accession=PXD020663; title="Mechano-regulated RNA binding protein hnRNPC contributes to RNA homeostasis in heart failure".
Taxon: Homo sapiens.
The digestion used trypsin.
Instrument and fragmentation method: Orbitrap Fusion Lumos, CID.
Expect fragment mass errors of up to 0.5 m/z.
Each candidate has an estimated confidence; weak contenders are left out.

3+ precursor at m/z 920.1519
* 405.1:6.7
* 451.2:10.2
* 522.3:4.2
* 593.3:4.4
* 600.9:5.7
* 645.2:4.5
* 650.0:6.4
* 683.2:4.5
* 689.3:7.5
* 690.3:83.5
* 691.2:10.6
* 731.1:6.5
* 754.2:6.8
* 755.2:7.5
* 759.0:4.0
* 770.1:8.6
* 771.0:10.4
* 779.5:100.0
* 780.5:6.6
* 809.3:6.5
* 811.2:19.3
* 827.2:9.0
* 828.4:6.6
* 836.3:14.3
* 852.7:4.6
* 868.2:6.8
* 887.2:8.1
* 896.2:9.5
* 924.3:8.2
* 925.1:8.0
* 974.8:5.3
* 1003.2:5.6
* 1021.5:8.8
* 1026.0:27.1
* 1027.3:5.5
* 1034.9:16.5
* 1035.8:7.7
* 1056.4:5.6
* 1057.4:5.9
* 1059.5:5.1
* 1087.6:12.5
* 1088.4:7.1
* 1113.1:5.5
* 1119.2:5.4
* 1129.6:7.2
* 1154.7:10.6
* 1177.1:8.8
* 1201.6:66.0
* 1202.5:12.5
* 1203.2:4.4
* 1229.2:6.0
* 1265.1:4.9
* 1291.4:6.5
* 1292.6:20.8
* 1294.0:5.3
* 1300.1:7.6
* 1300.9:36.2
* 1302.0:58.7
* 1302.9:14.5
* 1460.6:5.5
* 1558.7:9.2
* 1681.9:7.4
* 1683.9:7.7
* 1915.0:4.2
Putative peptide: (tmtpro)-TYNAGLYNPPYSAQSHPAAK(tmtpro) (0.99)
Formula: C113[13C]14H190N28[15N]4O36; Calculated monoisotopic mass: 2757.4372 Da; Mass error: -1.2 ppm; Backbone bonds with an ion: 14 of 19; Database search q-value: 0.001; Protein match: Sorbin and SH3 domain-containing protein 2 (SORBS2, O94875); Position in protein: 123-142; Observed mass: 2757.434 Da; Peptide ends: one end was not made by the enzyme; Order not shown by the fragments: Y2-N3, P10-Y11, S12-S15
Assigned peaks:
- y1, 451.2
- y2, 522.3
- y3, 593.3
- y9^2+, 600.9
- b3, 683.2
- b10-H2O^2+, 689.3
- y4, 690.3
- y4 isotope, 691.2
- b4, 754.2
- b11-H2O^2+ or y12-NH3^2+, 771.0
- y12^2+, 779.5
- y5-H2O, 809.3
- b5, 811.2
- y5, 827.2
- y13^2+, 836.3
- y6-H2O or a6, 896.2
- b6, 924.3
- y15^2+, 974.8
- y16^2+, 1003.2
- b16-H2O^2+, 1026.0
- b16^2+, 1034.9
- a7, 1059.5
- b7, 1087.6
- b7 isotope, 1088.4
- b18^2+, 1119.2
- b19^2+, 1154.7
- y19^2+, 1177.1
- b8, 1201.6
- b8 isotope, 1202.5
- y11, 1460.6
- b11, 1558.7